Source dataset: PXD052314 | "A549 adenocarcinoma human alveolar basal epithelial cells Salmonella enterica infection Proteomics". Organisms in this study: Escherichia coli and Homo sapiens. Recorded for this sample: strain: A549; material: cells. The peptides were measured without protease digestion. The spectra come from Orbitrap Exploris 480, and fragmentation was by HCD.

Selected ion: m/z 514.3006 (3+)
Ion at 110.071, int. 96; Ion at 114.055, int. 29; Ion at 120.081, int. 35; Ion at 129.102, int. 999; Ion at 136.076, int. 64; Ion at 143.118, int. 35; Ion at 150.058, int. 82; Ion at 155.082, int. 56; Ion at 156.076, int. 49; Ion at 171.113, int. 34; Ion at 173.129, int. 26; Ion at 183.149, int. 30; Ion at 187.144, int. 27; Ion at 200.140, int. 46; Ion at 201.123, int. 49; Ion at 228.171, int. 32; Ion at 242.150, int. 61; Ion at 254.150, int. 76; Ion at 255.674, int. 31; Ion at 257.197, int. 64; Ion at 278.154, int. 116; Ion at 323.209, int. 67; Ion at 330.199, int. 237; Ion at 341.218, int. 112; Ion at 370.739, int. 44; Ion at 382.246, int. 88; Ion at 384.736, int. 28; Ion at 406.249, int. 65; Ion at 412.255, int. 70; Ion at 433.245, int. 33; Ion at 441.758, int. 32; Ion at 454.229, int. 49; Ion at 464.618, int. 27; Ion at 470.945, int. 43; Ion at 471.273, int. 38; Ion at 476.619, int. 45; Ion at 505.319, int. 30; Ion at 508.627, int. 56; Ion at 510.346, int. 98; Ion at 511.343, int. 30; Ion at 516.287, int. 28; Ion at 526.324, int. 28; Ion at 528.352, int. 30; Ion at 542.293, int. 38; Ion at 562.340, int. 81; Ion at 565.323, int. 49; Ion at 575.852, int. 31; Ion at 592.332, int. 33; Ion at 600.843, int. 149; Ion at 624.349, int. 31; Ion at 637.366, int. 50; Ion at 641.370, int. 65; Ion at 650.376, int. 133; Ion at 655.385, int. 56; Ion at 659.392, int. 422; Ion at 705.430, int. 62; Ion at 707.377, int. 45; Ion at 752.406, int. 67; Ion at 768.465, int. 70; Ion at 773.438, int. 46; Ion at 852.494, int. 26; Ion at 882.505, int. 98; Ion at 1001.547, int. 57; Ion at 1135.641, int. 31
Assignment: [Acetyl]-AKVAKDLNPGVKKM
Confidence: secure, 99%
PTMs: acetylation on the N-terminus; Chemical formula: C68H121N19O19S; Mass error: -0.5 ppm; Share of listed intensity explained: 55%; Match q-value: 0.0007; Precursor neutral mass: 1539.880 Da; Stretches of unproven order: D6-L7
Peak assignments: 659.392 y6 | 330.199 y6²⁺ | 600.843 y11²⁺ | 650.376 y12²⁺ | 278.154 y2 | 341.218 b3 | 882.505 b8 | 382.246 internal PGVK | 150.058 y1 | 562.340 y5 | 254.150 internal PGV | 768.465 b7 | 412.255 b4 | 323.209 b3-H2O | 641.370 y12-H2O²⁺ | 406.249 y3 | 257.197 internal KK | 242.150 b2 | 1001.547 y9 | 155.082 internal PG | 508.627 parent-NH3³⁺ | 637.366 b6-H2O | 565.323 y10²⁺ | 773.438 y7 | 200.140 internal AK | 476.619 y13³⁺ | 171.113 b3²⁺ | 592.332 y11-NH3²⁺ | 433.245 b8-NH3²⁺ | 228.171 internal KV | 441.758 b8²⁺ | 1135.641 b11 | 505.319 y4 | 114.055 b1 | 384.736 b7²⁺